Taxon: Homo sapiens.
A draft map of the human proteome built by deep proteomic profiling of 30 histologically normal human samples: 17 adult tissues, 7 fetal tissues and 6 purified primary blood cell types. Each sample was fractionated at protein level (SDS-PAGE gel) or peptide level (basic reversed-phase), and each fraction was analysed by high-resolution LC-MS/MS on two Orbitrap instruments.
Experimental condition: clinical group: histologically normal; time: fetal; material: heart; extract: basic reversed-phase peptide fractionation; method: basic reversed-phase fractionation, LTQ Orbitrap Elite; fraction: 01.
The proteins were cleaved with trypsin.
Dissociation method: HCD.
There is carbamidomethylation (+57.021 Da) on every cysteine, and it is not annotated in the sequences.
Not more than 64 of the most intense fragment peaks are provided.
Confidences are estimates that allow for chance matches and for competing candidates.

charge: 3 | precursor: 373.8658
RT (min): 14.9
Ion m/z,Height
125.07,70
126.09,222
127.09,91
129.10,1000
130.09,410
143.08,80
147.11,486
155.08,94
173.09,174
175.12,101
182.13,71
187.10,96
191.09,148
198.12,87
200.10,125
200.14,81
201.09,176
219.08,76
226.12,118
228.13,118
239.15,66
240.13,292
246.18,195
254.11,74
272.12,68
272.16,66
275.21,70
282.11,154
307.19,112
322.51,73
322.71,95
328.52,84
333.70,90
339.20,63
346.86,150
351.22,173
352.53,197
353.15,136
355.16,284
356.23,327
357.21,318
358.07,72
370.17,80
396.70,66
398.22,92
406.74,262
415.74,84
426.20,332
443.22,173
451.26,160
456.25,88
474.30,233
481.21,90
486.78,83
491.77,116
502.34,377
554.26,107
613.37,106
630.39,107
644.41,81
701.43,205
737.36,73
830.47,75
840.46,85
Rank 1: M[+15.9949]AAEAQKQVK
Confidence: confident
PTMs: oxidation on M1
Calculated monoisotopic mass: 1118.5754 Da
Error: +0.2 ppm
Bonds covered: 8 of 9
Observed mass: 1118.576 Da
Stretches of unproven order: K7-Q8
Annotated peaks:
129.10: y1-H2O
130.09: y1-NH3
147.11: y1
155.08: b2-CH4SO
191.09: a2
219.08: b2
226.12: b3-CH4SO
246.18: y2
254.11: internal AAE-H2O
272.12: internal AAE
307.19: y5-NH3(2+)
351.22: y6(2+)
352.53: prec-CH4SO(3+)
355.16: b4-CH4SO
356.23: y3-H2O
357.21: y3-NH3
406.74: y7-H2O(2+)
415.74: y7(2+)
426.20: b5-CH4SO
451.26: y8(2+)
486.78: y9(2+)
502.34: y4
554.26: b6-CH4SO
613.37: y5-NH3
630.39: y5
701.43: y6
830.47: y7